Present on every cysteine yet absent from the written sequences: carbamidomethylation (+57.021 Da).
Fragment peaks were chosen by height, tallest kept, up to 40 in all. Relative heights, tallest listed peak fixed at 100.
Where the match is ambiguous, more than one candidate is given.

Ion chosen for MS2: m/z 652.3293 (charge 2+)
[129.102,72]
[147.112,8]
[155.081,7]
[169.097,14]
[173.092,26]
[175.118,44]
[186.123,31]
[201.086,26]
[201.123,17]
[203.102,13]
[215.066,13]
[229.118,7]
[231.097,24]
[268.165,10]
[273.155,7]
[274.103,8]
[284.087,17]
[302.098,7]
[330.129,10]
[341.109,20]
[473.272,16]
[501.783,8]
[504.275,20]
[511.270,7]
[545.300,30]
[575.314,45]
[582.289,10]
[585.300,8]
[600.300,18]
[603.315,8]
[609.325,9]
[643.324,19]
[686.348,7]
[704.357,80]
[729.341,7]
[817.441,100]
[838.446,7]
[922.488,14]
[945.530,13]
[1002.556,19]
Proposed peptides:
1. [Acetyl]-GDSGKLEATIDR (prob. 99%)
Modifications: acetylation on the N-terminus
Chemical formula: C53H90N16O22
Theoretical neutral mass: 1302.6416 Da
Mass error: +1.9 ppm
Cleavages seen: 8 of 11
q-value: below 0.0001
Precursor neutral mass: 1302.644 Da
Annotated peaks: 175.12 y(1)+ +R | 504.28 y(4)+ +TID | 575.31 y(5)+ +A | 704.36 y(6)+ +E | 817.44 y(7)+ +L | 945.53 y(8)+ +K | 473.27 y(8)++ | 1002.56 y(9)+ +G | 501.78 y(9)++ | 545.30 y(10)++ +S | 215.07 b(2)+ +[Acetyl]-GD | 302.10 b(3)+ +S | 600.30 b(6)+ +GKL | 729.34 b(7)+ +E | 686.35 y(6)-H2O+ | 284.09 b(3)-H2O+ | 341.11 b(4)-H2O+ | 582.29 b(6)-H2O+ | 274.10 a(3)+ | 643.32 parent-H2O++ | 155.08 internal AT-H2O | 173.09 internal AT | 186.12 internal GK | 201.09 internal EA | 201.12 internal ID-CO | 229.12 internal ID | 273.16 internal SGK

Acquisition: The analysed material came from Arabidopsis thaliana. Conditions of this sample: material: whole seedlings; time: 11 days old. Protein cleavage by trypsin. Precursors were fragmented using HCD; instrument: Orbitrap Fusion Lumos.